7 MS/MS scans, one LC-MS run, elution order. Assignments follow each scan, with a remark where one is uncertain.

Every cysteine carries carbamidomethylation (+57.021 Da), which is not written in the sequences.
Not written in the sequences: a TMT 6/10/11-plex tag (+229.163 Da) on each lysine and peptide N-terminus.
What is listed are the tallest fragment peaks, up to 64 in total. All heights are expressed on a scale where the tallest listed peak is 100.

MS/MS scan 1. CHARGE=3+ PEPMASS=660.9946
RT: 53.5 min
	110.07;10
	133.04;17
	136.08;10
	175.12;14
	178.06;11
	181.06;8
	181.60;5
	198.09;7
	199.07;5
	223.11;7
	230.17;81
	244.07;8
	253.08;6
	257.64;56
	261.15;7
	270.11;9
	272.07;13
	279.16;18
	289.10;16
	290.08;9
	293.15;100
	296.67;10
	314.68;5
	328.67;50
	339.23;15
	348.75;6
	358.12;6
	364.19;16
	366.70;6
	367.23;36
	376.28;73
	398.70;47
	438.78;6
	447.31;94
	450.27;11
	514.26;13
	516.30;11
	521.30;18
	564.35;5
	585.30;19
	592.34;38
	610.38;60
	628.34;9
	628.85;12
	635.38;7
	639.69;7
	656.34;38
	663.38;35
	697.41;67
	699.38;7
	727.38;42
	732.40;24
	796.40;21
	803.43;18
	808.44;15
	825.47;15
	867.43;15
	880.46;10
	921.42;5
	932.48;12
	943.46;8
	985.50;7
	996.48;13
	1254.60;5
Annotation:
mz,ion
376.28,y1
447.31,y2
610.38,y3
697.41,y4
825.47,y5
985.50,y6
1254.60,y9
367.23,b1
514.26,b2
257.64,b2++
585.30,b3
293.15,b3++
656.34,b4
328.67,b4++
727.38,b5
364.19,b5++
796.40,b6
398.70,b6++
867.43,b7
996.48,b8
808.44,y5-NH3
450.27,b2-CH4SO
521.30,b3-CH4SO
592.34,b4-CH4SO
663.38,b5-CH4SO
732.40,b6-CH4SO
803.43,b7-CH4SO
932.48,b8-CH4SO
339.23,a1
628.34,a4
699.38,a5
270.11,int(S(-18.01)AE)
272.07,int(EC-H2O)
289.10,int(CQ)
290.08,int(EC)
110.07,immonium H
133.04,immonium C(cam)
136.08,immonium Y
230.17,tag ion
Candidate: HM(+15.99)AAAS(-18.01)AECQSYAK
How sure: probable
Calculated mass: 1979.9599 Da; Precursor error: +1.0 ppm; Cleavages seen: 13 of 13; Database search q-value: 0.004

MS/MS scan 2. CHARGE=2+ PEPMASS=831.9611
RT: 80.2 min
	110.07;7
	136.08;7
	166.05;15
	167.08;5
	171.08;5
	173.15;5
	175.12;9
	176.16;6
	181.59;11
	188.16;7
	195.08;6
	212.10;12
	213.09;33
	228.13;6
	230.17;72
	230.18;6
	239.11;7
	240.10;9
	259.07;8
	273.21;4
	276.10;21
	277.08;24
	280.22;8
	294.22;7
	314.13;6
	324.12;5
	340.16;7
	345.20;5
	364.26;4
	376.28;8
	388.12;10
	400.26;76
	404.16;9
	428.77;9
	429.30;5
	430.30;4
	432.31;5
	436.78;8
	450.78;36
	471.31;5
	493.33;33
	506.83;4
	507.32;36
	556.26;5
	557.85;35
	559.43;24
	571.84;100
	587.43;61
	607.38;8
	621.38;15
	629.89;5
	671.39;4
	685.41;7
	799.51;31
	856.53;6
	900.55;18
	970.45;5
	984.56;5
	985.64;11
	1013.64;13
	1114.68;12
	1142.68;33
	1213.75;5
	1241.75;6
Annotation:
mz,ion
166.05,y1
587.43,b1
799.51,b3
900.55,b4
1013.64,b5
507.32,b5++
1142.68,b6
571.84,b6++
1241.75,b7
621.38,b7++
685.41,b8++
276.10,y2-H2O
277.08,y2-NH3
404.16,y3-H2O
559.43,a1
985.64,a5
1114.68,a6
1213.75,a7
314.13,int(PDT)
556.26,int(PDTIE)
230.17,tag ion
Candidate: KPDTIEVQQM(+15.99)
How sure: secure
Calculated mass: 1661.9064 Da; Precursor error: +0.7 ppm; Cleavages seen: 8 of 9; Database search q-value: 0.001; Peptide ends: one end was not made by the enzyme

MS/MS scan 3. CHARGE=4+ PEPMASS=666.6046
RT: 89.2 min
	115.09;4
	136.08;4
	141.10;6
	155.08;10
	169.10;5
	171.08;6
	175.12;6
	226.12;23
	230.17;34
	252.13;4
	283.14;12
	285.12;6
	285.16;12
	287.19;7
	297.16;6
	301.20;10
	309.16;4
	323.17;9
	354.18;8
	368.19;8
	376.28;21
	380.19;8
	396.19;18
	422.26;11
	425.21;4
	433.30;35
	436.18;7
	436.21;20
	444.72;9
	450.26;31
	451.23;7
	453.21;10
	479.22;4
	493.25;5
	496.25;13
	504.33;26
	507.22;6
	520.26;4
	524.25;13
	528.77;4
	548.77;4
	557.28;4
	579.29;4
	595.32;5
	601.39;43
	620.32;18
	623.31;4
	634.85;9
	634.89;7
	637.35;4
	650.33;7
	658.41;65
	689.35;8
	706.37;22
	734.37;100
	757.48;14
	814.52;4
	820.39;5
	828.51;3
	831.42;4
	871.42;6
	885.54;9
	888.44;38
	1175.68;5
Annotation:
mz,ion
376.28,y1
433.30,y2
504.33,y3
601.39,y4
301.20,y4++
658.41,y5
757.48,y6
828.51,y7
885.54,y8
287.19,b1
450.26,b2
620.32,b4
734.37,b5
831.42,b6
888.44,b7
871.42,b7-NH3
422.26,a2
706.37,a5
141.10,int(PA-CO)
155.08,int(PG)
169.10,int(PA)
171.08,int(P(+15.99)G)
226.12,int(PQ)
252.13,int(PGP)
283.14,int(GPQ)
285.12,int(P(+15.99)GN)
285.16,int(GAVG)
297.16,int(PAGA)
323.17,int(PGPA)
354.18,int(PQGA)
368.19,int(PAGAA)
380.19,int(PGPAG)
396.19,int(P(+15.99)GPQ)
425.21,int(PAGAAG)
451.23,int(PGPAGA)
453.21,int(P(+15.99)GPQG)
524.25,int(P(+15.99)GPQGA)
136.08,immonium Y
230.17,tag ion
Candidate: GYP(+15.99)GNPGPAGAAGAP(+15.99)GPQGAVGPAGK
How sure: favoured

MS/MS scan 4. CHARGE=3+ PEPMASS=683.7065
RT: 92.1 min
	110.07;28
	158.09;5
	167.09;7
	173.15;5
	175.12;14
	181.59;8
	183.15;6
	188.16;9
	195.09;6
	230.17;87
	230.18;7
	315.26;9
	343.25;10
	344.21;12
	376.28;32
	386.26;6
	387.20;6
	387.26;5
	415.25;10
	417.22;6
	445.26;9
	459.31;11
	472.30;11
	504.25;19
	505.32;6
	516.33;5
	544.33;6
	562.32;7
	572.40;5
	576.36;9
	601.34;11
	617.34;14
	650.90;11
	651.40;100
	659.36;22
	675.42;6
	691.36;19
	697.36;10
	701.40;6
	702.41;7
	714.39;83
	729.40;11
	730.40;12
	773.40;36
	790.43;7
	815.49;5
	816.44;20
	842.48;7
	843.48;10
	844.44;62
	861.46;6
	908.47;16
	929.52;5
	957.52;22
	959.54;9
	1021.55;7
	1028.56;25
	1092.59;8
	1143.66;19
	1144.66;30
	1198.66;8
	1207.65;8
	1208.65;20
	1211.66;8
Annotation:
mz,ion
175.12,y1
504.25,y6
617.34,y7
714.39,y8
908.47,y10
1021.55,y11
1092.59,y12
445.26,b2
544.33,b3
659.36,b4
773.40,b6
844.44,b7
957.52,b8
1028.56,b9
1198.66,b11
158.09,y1-NH3
697.36,y8-NH3
417.22,y9-H2O++
516.33,a3
816.44,a7
929.52,a8
110.07,immonium H
230.17,tag ion
Candidate: TNVN(+0.98)GGAIALGHPLGGSGAR
How sure: secure
Calculated mass: 2048.0966 Da; Precursor error: +0.5 ppm; Cleavages seen: 13 of 19; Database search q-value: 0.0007

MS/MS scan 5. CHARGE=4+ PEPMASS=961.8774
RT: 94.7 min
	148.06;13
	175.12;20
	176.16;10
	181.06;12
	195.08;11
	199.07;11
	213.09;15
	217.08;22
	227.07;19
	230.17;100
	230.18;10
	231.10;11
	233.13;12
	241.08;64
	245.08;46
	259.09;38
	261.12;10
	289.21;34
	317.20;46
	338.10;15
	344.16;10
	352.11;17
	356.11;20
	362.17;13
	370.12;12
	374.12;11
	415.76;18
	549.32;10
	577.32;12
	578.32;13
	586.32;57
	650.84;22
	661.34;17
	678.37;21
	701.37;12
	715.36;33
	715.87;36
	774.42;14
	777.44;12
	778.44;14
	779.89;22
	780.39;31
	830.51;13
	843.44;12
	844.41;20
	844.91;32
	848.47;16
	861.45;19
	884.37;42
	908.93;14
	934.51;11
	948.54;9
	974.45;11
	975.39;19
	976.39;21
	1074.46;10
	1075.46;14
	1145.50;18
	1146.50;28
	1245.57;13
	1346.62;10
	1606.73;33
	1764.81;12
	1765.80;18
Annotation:
mz,ion
148.06,y1
830.51,b3
415.76,b3++
586.32,b6++
650.84,b7++
715.36,b8++
779.89,b9++
844.41,b10++
908.93,b11++
259.09,y2-H2O
374.12,y3-H2O
577.32,b6-H2O++
230.17,tag ion
715.87,b8++ isotope
780.39,b9++ isotope
844.91,b10++ isotope
Candidate: KNEPEDEEEEEEEEEDEDEEEEDEDEE at M+1
How sure: probable
Calculated mass: 3842.4711 Da; Cleavages seen: 8 of 26; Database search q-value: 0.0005

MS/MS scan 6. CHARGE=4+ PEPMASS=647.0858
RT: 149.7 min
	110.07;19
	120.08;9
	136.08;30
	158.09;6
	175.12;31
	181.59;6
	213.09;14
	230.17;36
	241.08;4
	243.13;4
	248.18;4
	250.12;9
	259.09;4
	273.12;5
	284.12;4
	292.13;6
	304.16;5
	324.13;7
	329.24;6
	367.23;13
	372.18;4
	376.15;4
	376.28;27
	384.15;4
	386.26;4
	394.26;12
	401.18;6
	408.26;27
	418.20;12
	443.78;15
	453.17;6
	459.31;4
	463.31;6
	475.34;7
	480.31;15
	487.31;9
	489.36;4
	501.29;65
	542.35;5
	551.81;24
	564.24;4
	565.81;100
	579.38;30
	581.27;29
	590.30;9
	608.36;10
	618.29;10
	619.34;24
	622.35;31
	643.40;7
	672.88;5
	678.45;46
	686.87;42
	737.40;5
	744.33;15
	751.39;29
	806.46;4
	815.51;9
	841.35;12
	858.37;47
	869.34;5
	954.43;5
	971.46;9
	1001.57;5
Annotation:
mz,ion
175.12,y1
418.20,y3
581.27,y4
744.33,y5
858.37,y6
971.46,y7
367.23,b1
480.31,b2
579.38,b3
678.45,b4
815.51,b5
408.26,b5++
443.78,b6++
1001.57,b7
501.29,b7++
565.81,b8++
622.35,b9++
686.87,b10++
751.39,b11++
158.09,y1-NH3
273.12,y2-NH3
401.18,y3-NH3
564.24,y4-NH3
841.35,y6-NH3
241.08,int(EE-H2O)
243.13,int(EL)
259.09,int(EE)
292.13,int(YQ)
324.13,int(HAD)
372.18,int(ELE)
453.17,int(HADE)
110.07,immonium H
136.08,immonium Y
230.17,tag ion
Candidate: HIVVHADELEELINYYQDR
How sure: secure
Calculated mass: 2584.3125 Da; Precursor error: +0.6 ppm; Cleavages seen: 17 of 18; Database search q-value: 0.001; Peptide ends: one end was not made by the enzyme

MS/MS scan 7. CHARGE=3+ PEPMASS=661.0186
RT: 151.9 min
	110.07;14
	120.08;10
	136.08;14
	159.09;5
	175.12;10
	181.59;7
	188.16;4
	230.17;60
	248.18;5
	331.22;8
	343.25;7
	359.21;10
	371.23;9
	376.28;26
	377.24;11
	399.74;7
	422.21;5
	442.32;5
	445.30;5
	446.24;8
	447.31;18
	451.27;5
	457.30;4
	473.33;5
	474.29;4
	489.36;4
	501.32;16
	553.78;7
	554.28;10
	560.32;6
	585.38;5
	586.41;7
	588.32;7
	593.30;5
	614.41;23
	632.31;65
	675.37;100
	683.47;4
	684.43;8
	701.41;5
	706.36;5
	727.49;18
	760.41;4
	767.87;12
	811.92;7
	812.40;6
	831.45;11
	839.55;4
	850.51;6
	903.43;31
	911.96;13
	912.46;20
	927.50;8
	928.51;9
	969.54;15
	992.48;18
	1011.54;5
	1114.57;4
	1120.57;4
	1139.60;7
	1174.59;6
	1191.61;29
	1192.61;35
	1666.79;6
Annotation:
mz,ion
376.28,y1
447.31,y2
1011.54,y6
1139.60,y8
675.37,y10++
811.92,y13++
359.21,b1
446.24,b2
632.31,b4
331.22,a1
159.09,immonium W
230.17,tag ion
Candidate: ESADPLGAWLQDAK with a sodium ion in place of a proton (+21.982 Da) (unlocalised)
How sure: probable

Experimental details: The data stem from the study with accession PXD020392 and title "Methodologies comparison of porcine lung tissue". Derived from Sus scrofa domesticus. Lung proteins extracted by boiling in SDS/NP-40 lysis buffer, BCA and in-gel quantitation, TMT 11-plex labelling, peptide fractionation, Orbitrap LC-MS with MS2, SPS-MS3 or RTS-MS3 acquisition. Sample conditions: material: lung tissue; tmt mix: control and hydrogen sulfide inhalation lung samples; fraction: fraction 4. Proteins were proteolysed with trypsin. The spectra come from Orbitrap Fusion Lumos, and fragmentation was by HCD.